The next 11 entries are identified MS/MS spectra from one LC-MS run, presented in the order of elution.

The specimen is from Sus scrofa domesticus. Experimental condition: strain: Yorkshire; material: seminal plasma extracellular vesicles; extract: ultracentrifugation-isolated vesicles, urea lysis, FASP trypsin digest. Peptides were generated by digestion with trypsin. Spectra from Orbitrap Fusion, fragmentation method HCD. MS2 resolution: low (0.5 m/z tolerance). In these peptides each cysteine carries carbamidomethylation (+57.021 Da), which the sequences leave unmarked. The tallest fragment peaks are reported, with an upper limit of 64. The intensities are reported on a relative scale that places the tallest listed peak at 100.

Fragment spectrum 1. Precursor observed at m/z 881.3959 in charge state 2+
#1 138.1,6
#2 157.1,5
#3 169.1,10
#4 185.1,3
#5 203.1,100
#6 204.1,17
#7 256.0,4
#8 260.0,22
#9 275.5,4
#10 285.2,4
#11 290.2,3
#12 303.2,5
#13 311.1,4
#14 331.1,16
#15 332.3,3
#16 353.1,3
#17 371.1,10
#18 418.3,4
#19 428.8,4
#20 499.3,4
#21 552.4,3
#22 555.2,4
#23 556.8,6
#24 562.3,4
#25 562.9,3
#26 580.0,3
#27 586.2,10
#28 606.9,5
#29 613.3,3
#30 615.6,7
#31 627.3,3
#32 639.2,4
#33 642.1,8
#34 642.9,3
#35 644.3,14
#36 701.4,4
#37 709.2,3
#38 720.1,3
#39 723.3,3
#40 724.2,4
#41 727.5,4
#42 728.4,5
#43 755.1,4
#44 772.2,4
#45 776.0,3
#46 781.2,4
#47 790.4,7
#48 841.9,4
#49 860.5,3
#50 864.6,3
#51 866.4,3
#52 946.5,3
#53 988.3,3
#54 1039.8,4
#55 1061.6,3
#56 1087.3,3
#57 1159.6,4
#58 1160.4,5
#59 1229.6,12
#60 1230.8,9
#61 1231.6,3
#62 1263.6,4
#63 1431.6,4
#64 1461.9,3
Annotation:
y2 or b2 203.1
b3 260.0
a4 303.2
b4 331.1
b6 499.3
b7 586.2
y7-H2O 644.3
b8 701.4
y11 1061.6
y13 1263.6
y15 1431.6
Assignment: SDGAPASDSKPSSTEAAPS
ID confidence: fairly high
Runners-up: n/a

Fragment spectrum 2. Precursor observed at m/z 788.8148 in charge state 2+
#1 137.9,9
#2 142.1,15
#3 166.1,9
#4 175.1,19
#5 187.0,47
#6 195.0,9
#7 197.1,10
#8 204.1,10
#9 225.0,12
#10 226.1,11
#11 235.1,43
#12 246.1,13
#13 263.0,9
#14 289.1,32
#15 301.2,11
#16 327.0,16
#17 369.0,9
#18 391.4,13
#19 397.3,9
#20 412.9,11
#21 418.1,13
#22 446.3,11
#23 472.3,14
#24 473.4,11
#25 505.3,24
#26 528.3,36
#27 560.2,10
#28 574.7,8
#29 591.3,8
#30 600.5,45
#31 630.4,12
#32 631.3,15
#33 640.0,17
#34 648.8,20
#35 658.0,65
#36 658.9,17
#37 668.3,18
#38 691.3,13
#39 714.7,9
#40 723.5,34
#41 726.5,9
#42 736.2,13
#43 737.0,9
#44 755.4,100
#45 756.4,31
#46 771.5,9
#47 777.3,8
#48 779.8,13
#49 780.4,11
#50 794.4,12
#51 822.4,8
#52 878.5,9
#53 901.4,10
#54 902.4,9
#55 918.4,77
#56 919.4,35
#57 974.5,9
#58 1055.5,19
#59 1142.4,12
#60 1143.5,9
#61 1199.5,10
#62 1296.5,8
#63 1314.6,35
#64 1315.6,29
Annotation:
y1 175.1
a2 235.1
b2 263.0
y2 289.1
b4-NH3 418.1
y4 505.3
y8 2+ 528.3
y10 2+ 600.5
y11 2+ 658.0
y5 668.3
y12 2+ 723.5
y6 755.4
y6 isotope 756.4
precursor-H2O 2+ 779.8
b7 822.4
y7 918.4
y7 isotope 919.4
y8 1055.5
y9 or b10-NH3 1142.4
y10 1199.5
y11-H2O 1296.5
y11 1314.6
y11 isotope 1315.6
Assignment: MMN[Deamidated]GSHYSYSENR
ID confidence: high
Runners-up: n/a

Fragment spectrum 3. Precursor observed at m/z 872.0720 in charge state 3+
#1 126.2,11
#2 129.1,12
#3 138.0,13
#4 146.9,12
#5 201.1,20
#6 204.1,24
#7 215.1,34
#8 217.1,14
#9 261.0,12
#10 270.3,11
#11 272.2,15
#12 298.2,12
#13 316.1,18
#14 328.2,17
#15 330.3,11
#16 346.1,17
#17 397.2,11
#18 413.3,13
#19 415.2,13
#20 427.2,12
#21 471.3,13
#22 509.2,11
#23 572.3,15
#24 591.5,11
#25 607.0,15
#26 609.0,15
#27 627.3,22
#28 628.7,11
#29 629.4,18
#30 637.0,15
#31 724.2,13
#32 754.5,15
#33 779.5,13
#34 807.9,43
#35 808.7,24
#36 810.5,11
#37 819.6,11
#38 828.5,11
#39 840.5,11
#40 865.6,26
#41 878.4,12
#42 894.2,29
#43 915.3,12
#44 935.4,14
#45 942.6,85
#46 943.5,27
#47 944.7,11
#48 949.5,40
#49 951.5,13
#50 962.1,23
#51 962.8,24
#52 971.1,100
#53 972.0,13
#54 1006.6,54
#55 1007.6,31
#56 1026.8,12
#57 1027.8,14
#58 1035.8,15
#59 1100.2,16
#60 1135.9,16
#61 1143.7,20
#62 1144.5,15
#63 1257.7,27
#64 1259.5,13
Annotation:
b2 215.1
y2 272.2
b3 328.2
b4-H2O or y4-NH3 397.2
b4 415.2
y5 471.3
y13 2+ 572.3
y7 627.3
y15 2+ 629.4
y18 2+ 779.5
y19 2+ 807.9
y20 2+ 865.6
y21 2+ 894.2
y22 2+ 942.6
y11 949.5
y23-H2O 2+ 962.1
y23 2+ 971.1
y12 1006.6
y12 isotope 1007.6
y24 2+ 1035.8
y25 2+ 1100.2
b26 2+ 1135.9
y13 or y26 2+ 1143.7
y15 or y28 2+ 1257.7
Assignment: VDLSEEGPGDGGQDGGHGPGPAGVGAAPR with an M+1 precursor
ID confidence: high
Runners-up: n/a

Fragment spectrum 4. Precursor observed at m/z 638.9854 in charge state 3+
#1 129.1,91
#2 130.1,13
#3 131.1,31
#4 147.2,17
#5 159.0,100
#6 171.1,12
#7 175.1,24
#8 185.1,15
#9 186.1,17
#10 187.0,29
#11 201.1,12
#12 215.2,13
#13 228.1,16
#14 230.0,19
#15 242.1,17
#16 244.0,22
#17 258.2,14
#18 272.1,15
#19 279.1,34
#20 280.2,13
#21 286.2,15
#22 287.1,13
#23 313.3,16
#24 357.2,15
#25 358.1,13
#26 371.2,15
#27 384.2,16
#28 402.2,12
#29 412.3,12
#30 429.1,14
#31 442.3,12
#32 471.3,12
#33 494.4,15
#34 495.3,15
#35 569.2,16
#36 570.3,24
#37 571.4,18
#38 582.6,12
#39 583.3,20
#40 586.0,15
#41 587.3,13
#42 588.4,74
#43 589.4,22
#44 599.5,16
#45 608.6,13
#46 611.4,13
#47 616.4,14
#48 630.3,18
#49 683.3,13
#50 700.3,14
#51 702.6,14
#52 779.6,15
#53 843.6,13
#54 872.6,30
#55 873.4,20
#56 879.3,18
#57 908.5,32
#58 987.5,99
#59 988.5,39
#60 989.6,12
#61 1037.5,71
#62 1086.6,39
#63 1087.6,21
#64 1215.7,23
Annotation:
y1-H2O 129.1
a2 131.1
y1 147.2
b2 159.0
b3 230.0
y2-H2O 258.2
b5-H2O 384.2
b5 402.2
y9 2+ 494.4
b7-H2O 569.2
b7-NH3 or y5-H2O 570.3
b7 587.3
y5 588.4
y5 isotope 589.4
y11 2+ 608.6
b8-NH3 683.3
b8 700.3
y16 2+ 843.6
y8 872.6
y8 isotope 873.4
y9 987.5
y9 isotope 988.5
y10 1086.6
y10 isotope 1087.6
y11 1215.7
Assignment: TGAGDANIEVN[Deamidated]GLNPSKEK
ID confidence: fairly high
Runners-up: n/a

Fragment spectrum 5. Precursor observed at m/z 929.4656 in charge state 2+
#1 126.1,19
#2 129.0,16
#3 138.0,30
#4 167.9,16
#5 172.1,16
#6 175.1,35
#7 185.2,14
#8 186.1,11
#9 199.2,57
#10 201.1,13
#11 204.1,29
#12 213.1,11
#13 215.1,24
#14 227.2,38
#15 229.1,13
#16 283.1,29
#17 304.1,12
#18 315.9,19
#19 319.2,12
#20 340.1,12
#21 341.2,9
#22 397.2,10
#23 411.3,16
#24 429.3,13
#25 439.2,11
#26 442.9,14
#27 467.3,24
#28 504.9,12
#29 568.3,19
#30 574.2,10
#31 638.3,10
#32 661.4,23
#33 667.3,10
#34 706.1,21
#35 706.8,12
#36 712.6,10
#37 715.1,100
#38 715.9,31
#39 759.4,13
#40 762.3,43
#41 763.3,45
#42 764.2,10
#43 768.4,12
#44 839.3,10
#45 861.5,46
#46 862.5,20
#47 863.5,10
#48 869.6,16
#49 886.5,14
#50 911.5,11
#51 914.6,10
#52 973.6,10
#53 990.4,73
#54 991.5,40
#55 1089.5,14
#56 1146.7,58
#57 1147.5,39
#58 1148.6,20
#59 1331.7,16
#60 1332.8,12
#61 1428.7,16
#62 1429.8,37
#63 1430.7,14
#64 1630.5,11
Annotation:
y1 175.1
a2 199.2
b2 227.2
y2 304.1
b4-H2O 411.3
b4 429.3
y3 467.3
y5 661.4
y13 2+ 715.1
y6 762.3
b8 768.4
y7 861.5
y7 isotope 862.5
y8 990.4
y8 isotope 991.5
y9 1089.5
y10 1146.7
y10 isotope 1147.5
y12 1331.7
y12 isotope 1332.8
y13 1428.7
Assignment: LLSDPGQGVEVTGHYER with an M+1 precursor
ID confidence: high
Runners-up: n/a

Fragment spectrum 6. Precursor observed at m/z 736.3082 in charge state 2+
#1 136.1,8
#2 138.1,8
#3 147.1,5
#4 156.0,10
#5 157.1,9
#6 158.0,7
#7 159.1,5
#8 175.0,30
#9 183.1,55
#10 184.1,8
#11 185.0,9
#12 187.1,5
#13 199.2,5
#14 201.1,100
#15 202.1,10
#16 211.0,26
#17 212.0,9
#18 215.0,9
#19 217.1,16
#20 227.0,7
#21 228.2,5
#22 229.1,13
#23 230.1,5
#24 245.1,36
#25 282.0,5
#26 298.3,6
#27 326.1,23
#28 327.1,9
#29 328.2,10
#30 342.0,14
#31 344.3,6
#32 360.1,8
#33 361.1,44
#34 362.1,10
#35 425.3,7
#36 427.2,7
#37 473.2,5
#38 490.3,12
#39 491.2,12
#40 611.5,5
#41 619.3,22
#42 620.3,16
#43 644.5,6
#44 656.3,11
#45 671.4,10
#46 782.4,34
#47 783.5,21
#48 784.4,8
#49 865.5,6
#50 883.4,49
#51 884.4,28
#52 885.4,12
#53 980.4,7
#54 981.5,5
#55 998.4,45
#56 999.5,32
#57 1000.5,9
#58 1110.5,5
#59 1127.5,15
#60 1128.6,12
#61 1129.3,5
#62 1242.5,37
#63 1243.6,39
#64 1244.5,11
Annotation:
Y immonium 136.1
y1 175.0
a2 201.1
b2-H2O 211.0
b2 229.1
b3-H2O 326.1
y2 361.1
y2 isotope 362.1
y3 490.3
y4 619.3
y10 2+ or b6-H2O 671.4
y5 782.4
y5 isotope 783.5
y6-H2O 865.5
y6 883.4
y6 isotope 884.4
y7-H2O 980.4
y7 998.4
y7 isotope 999.5
y8 1127.5
y8 isotope 1128.6
y9 1242.5
Assignment: EVDEDTYEEWR with an M+1 precursor
ID confidence: high
Runners-up: n/a

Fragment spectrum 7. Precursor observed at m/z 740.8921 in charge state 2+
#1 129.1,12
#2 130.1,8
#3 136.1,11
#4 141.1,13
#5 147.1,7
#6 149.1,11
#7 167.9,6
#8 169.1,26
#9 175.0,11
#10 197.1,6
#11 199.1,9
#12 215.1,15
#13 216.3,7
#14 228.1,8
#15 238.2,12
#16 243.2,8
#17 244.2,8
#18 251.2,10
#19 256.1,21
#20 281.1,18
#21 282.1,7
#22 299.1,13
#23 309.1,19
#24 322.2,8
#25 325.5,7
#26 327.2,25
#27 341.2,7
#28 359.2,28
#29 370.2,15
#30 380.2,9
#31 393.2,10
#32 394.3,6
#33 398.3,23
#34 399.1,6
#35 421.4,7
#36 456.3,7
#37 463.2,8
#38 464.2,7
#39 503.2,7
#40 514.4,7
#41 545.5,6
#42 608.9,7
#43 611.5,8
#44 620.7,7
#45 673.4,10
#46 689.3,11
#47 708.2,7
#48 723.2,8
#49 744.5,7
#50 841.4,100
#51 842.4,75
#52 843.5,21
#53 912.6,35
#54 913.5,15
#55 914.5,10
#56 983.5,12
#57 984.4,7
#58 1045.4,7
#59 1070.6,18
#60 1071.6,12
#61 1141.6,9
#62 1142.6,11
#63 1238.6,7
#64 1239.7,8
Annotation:
y1 175.0
a2 215.1
y2-H2O 228.1
b2 243.2
b3-H2O 322.2
y3-H2O 341.2
y3 359.2
b4-H2O 393.2
y9 2+ 421.4
y4-H2O 456.3
y5 545.5
y7 673.4
y8 744.5
y9 841.4
y10 912.6
y10 isotope 913.5
y11 983.5
y11 isotope 984.4
y12 1070.6
y12 isotope 1071.6
y13 1141.6
y14 1238.6
Assignment: ELPASAAPAGAAN[Deamidated]LAR
ID confidence: high
Runners-up: n/a

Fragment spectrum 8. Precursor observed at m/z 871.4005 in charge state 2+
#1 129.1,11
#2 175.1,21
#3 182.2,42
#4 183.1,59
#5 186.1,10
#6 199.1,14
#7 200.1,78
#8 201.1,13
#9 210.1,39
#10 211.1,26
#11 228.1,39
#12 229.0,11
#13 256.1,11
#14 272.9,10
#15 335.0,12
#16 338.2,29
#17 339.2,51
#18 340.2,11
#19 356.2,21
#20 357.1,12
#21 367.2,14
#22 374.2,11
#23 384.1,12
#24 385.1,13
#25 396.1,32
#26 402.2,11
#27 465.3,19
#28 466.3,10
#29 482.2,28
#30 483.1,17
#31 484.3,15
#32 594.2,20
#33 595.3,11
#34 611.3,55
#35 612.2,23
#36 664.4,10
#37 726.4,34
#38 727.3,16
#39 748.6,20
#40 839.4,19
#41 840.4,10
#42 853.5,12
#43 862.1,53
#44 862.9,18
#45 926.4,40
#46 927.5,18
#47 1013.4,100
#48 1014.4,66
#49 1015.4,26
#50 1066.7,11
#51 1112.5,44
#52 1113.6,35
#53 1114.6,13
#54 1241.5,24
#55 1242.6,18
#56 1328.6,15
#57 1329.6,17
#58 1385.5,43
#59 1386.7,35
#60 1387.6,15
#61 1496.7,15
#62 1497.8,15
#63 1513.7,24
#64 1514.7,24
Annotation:
y1 175.1
a2 200.1
b2-H2O 210.1
b2 228.1
y2 335.0
b3-H2O 338.2
b3-NH3 339.2
b3 356.2
b4-NH3 396.1
y3-NH3 465.3
y3 or b5-H2O 482.2
y4-NH3 594.2
y4 611.3
y5 726.4
y5 isotope 727.3
y6 839.4
y6 isotope 840.4
precursor-H2O 2+ 862.1
y7 926.4
y7 isotope 927.5
y8 1013.4
y8 isotope 1014.4
y9 1112.5
y9 isotope 1113.6
y10 1241.5
y11 1328.6
y12 1385.5
y12 isotope 1386.7
y13-NH3 1496.7
y13-NH3 isotope 1497.8
y13 1513.7
y13 isotope 1514.7
Assignment: QVQGSEVSSIDEFCR with an M+1 precursor
ID confidence: high
Runners-up: n/a

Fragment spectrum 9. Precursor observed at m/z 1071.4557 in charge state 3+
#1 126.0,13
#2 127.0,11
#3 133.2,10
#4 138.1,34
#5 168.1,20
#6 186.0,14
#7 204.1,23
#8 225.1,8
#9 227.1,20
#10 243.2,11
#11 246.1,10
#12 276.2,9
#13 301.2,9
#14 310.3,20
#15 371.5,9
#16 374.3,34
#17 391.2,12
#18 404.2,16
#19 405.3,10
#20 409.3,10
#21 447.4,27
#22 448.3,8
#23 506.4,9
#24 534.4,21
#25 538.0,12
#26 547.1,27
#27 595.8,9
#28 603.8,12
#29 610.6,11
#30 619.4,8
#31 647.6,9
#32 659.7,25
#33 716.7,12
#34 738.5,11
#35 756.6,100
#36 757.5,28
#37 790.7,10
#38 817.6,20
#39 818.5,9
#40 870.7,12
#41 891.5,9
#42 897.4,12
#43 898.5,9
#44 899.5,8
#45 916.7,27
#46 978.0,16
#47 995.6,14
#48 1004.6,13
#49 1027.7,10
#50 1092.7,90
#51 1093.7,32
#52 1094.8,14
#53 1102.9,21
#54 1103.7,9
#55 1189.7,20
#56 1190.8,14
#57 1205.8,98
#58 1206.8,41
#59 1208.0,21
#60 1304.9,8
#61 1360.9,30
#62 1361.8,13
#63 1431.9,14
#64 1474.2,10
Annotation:
y2 310.3
b8 2+ 409.3
y3 447.4
y3 isotope 448.3
b10 2+ 547.1
y5 or b6 659.7
b7 or b13 2+ 716.7
y6-H2O 738.5
y6 756.6
y6 isotope 757.5
b8 or y14 2+ 817.6
y7 916.7
y8-H2O 1027.7
b10 1092.7
b10 isotope 1093.7
y9 1102.9
y9 isotope 1103.7
y10 1189.7
y10 isotope 1190.8
b11 1205.8
b11 isotope 1206.8
y12 1360.9
y12 isotope 1361.8
b13 1431.9
Assignment: SCRPASGTCDLPEFCLGNSGECPPDHYK with an M+1 precursor
ID confidence: fairly high
Runners-up: SCRPASGTCDLPEFCLGN[Deamidated]SGECPPDHYK (very low)
The extra dalton could be deamidation or an isotope peak.

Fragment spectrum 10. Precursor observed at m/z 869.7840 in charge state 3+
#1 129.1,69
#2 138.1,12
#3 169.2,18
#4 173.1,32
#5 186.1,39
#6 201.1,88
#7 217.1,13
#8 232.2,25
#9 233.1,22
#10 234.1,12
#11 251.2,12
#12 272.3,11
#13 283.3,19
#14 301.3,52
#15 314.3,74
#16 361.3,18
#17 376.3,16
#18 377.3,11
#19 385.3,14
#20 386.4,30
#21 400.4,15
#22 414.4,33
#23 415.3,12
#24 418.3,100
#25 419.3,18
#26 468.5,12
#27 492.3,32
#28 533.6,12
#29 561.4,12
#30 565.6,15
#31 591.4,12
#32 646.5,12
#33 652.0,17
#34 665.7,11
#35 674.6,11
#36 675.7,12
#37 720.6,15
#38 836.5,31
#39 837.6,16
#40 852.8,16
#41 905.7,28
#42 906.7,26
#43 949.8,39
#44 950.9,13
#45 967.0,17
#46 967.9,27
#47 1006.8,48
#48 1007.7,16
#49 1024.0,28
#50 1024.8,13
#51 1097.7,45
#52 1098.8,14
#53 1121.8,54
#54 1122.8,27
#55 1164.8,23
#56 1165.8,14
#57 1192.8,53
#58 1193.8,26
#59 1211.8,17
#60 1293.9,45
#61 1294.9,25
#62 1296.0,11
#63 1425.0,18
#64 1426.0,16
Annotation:
y1-H2O 129.1
b2-NH3 169.2
b2 186.1
y2-NH3 217.1
b3-H2O or y5 2+ 283.3
b3 301.3
a4 386.4
y4-H2O 400.4
b4 414.4
b4 isotope 415.3
y4 418.3
y4 isotope 419.3
b5 561.4
y5 565.6
a6 646.5
b12 2+ 665.7
b6 674.6
y9 949.8
y9 isotope 950.9
y18 2+ 967.0
y19 2+ 1024.0
y11 1164.8
y11 isotope 1165.8
b11 1192.8
b11 isotope 1193.8
Assignment: GKDIFIFDGAQHISKPSEAFPSSK with an M+1 precursor
ID confidence: fairly high
Runners-up: n/a

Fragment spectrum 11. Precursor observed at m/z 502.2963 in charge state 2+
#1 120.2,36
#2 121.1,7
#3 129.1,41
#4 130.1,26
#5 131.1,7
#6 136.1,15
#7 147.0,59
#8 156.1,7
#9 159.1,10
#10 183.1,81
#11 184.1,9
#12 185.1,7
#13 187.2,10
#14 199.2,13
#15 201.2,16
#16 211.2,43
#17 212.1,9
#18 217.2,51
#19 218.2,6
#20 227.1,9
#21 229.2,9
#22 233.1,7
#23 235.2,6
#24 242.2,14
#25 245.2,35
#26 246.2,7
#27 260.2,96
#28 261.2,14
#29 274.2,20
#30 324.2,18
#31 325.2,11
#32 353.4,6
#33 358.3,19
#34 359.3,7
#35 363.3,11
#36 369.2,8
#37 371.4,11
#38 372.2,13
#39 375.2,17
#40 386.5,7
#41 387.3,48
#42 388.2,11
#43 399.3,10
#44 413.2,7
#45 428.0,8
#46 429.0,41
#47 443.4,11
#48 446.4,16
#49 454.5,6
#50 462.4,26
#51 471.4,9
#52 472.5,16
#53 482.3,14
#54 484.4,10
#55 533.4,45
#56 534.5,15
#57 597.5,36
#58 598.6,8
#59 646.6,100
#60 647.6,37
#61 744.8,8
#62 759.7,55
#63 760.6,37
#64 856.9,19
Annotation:
y1-H2O 129.1
y1 147.0
a2 217.2
b2-H2O 227.1
b2 245.2
y2 260.2
b3 358.3
y3 375.2
y8 2+ 429.0
y4 446.4
b4 471.4
y5 533.4
y5 isotope 534.5
y6 646.6
y6 isotope 647.6
y7 759.7
Assignment: FPILSAN[Deamidated]IK
ID confidence: high
Runners-up: n/a